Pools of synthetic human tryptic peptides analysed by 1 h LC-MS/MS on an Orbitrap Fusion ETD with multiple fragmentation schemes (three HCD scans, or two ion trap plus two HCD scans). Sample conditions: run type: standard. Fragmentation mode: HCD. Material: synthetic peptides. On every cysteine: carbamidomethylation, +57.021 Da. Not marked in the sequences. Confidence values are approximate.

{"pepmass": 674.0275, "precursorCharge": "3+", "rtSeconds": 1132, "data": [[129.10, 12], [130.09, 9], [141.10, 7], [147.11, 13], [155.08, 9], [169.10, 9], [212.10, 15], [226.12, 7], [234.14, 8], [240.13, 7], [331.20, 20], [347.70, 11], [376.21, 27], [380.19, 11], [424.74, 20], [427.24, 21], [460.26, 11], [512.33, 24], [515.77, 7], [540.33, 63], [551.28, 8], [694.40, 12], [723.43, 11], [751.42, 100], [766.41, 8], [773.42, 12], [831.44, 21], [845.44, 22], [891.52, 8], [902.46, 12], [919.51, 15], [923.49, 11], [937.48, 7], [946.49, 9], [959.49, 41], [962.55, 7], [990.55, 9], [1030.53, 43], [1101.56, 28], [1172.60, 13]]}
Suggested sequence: RAAQLPGGPAAAGEQRASPSK [99%]
Modified residues: none; Monoisotopic mass: 2019.0610 Da; Error: -0.2 ppm; Matched intensity: 97%; Bonds covered: 13 of 20
Peak annotations:
y1-H2O: 129.10
y1-NH3: 130.09
int PA-CO: 141.10
y1: 147.11
int PG: 155.08
int PA: 169.10
int PGG: 212.10
int GPA: 226.12
y2: 234.14
int PAA: 240.13
y3: 331.20
b7++: 347.70
b8++: 376.21
int PGGPA: 380.19
b9++: 424.74
b4: 427.24
b10++: 460.26
a5: 512.33
y10++: 515.77
b5: 540.33
y11++: 551.28
b7: 694.40
a8: 723.43
b8: 751.42
b16++: 766.41
y7: 773.42
b9-NH3: 831.44
b18++: 845.44
a10: 891.52
b10: 919.51
y20-H2O++: 923.49
b20++: 937.48
y9: 959.49
a11: 962.55
b11: 990.55
y10: 1030.53
y11: 1101.56
y12: 1172.60